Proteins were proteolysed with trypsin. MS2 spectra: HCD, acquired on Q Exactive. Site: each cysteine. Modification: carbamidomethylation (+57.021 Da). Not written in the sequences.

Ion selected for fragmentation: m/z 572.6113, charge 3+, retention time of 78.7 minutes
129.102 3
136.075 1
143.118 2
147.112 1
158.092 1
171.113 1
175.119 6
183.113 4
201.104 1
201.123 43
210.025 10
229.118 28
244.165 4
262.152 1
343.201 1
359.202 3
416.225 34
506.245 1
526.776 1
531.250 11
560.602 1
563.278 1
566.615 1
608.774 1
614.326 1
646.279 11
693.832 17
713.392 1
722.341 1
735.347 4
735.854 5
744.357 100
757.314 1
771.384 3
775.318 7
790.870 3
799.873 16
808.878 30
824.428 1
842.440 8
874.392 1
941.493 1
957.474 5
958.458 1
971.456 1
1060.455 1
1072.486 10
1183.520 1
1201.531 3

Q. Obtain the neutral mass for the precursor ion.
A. Taking the proton mass 1.00728 off the m/z and then multiplying by 3 gives 1714.812 Da.

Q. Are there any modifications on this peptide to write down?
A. Modifications to report: none.

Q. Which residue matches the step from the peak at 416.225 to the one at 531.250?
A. The residue mass of aspartate (D) is 115.027, which matches the gap of 115.025.

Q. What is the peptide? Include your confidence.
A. {"VETGLRGEVEDDGPSR": "high"}

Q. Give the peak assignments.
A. {"175.119": "y1", "262.152": "y2", "359.202": "y3", "416.225": "y4", "531.250": "y5", "646.279": "y6", "775.318": "y7", "874.392": "y8", "1060.455": "y10", "608.774": "y11++", "693.832": "y13++", "744.357": "y14++", "808.878": "y15++", "229.118": "b2", "713.392": "b7", "842.440": "b8", "941.493": "b9", "158.092": "y1-NH3", "757.314": "y7-H2O", "735.347": "y14-H2O++", "735.854": "y14-NH3++", "799.873": "y15-H2O++", "824.428": "b8-H2O", "526.776": "b10-H2O++", "201.123": "a2", "566.615": "precursor-H2O+++", "143.118": "int GL-CO", "171.113": "int GL"}

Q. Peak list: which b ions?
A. b2, b7, b8 and b9.

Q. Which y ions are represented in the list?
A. y1, y2, y3, y4, y5, y6, y7, y8, y10, y11, y13, y14 and y15.

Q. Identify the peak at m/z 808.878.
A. The identity of the m/z 808.878 peak is y15++: the last 15 residues (ETGLRGEVEDDGPSR), charge 2+.

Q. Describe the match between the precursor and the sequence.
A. The computed m/z is 572.6113; the error is therefore -0.1 ppm.